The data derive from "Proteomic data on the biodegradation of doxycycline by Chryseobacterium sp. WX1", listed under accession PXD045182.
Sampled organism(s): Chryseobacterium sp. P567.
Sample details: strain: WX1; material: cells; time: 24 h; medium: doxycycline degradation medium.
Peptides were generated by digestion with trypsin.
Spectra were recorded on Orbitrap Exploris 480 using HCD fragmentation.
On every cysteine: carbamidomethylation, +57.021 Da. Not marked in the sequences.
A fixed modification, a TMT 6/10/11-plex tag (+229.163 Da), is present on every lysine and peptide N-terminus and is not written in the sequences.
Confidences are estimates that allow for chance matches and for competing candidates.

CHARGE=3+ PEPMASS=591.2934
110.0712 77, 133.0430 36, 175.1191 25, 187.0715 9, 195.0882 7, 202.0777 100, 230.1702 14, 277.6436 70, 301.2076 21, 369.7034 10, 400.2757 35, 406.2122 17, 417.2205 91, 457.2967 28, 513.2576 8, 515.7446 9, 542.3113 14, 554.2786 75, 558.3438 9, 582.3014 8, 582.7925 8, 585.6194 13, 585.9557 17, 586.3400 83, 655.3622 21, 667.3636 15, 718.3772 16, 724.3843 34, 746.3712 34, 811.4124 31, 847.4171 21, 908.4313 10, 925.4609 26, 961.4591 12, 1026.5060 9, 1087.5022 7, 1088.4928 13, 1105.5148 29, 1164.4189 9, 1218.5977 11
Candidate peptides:
1. AVGECTNSGLHGANR (prob. 0.99)
Monoisotopic mass: 1770.8634 Da | Error: -2.8 ppm | Matched intensity: 83% | Termini: one end was not made by the enzyme
Annotated peaks:
110.0712,imm(H)
133.0430,imm(C(cam))
175.1191,y1
187.0715,int(GE)
195.0882,int(HG)
230.1702,whole tag
277.6436,y5^2+
301.2076,b1
400.2757,b2
406.2122,y8^2+
417.2205,y4
457.2967,b3
554.2786,y5
558.3438,a4
585.6194,p-17^3+
585.9557,p-17^3+ M+1
586.3400,b4
667.3636,y6
718.3772,a5
724.3843,y7
746.3712,b5
811.4124,y8
847.4171,b6
908.4313,y9-17
925.4609,y9
961.4591,b7
1026.5060,y10
1087.5022,b9-18
1088.4928,b9-17
1105.5148,b9
1218.5977,b10